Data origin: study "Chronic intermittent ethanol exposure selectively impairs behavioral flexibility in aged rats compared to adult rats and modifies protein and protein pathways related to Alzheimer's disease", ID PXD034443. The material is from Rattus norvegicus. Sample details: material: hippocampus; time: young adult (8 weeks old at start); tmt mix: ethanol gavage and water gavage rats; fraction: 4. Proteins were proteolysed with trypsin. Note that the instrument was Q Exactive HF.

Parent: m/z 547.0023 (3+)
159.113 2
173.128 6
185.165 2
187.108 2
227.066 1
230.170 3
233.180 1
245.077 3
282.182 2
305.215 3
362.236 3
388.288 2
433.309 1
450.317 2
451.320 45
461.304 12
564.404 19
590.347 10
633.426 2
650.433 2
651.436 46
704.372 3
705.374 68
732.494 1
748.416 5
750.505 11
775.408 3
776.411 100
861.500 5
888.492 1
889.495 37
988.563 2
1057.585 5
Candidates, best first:
- [TMTpro]-GVEDALVSLK[TMTpro] 99%
Mods: a TMTpro tag on the N-terminus and a TMTpro tag on K10
Elemental formula: C61[13C]14H129N13[15N]4O22
Theoretical neutral mass: 1637.9849 Da
Error: +0.1 ppm
Explained intensity: 93%
Backbone bonds with an ion: 9 of 9
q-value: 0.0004
Organism: Rattus norvegicus
Interpreted peaks:
159.11 internal VS-CO
187.11 internal VS
227.07 internal ED-H2O
245.08 internal ED
305.22 tag ion
362.24 b1
433.31 a2
451.32 y1
461.30 b2
564.40 y2
590.35 b3
633.43 y3-H2O
651.44 y3
705.37 b4
732.49 y4-H2O
748.42 a5
750.51 y4
776.41 b5
861.50 a6
889.50 b6
988.56 b7
1057.59 b8-H2O